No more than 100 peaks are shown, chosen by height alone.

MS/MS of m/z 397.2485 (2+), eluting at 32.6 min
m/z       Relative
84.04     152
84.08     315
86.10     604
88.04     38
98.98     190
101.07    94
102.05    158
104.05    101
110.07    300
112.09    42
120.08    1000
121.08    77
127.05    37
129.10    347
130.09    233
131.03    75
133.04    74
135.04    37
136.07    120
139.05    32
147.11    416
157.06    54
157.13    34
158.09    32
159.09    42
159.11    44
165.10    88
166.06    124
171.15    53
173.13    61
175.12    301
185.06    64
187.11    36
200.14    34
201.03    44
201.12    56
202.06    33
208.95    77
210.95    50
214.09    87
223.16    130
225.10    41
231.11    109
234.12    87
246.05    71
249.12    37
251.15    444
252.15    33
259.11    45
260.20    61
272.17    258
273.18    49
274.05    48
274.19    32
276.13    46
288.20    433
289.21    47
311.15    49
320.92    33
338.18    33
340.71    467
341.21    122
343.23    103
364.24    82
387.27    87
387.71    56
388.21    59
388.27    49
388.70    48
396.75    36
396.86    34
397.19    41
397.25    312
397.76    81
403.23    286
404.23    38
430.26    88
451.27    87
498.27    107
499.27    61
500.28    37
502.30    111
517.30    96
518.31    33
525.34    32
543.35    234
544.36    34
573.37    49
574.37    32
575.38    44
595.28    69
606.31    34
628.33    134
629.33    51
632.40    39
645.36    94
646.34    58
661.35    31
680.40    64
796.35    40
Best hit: LHLSPVK (firm, 99%)
Modified residues: none; Molecular formula: C37H64N10O9; Calculated monoisotopic mass: 792.4858 Da; Mass error: -4.2 ppm; Explained intensity: 37%; Bond coverage: 5 of 6; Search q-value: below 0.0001; Measured neutral mass: 792.482 Da
Identified fragments:
mz,ion
147.11,y1
343.23,y3
430.26,y4
543.35,y5
680.40,y6
340.71,y6^2+
251.15,b2
364.24,b3
451.27,b4
129.10,y1-H2O
130.09,y1-NH3
525.34,y5-H2O
223.16,a2
338.18,int(HLS)
84.08,Imm-K-NH3
86.10,Imm-L/I
110.07,Imm-H
252.15,b2 isotope
341.21,y6^2+ isotope
544.36,y5 isotope

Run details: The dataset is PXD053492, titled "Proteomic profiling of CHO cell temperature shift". Sample: Cricetulus griseus. Conditions of this sample: strain: CHO-K1 (monoclonal antibody producing); material: cells; medium: SFM-II; treatment: temperature shift to 31 °C. The digestion used trypsin. The instrument was Orbitrap Eclipse, and the fragmentation method was HCD.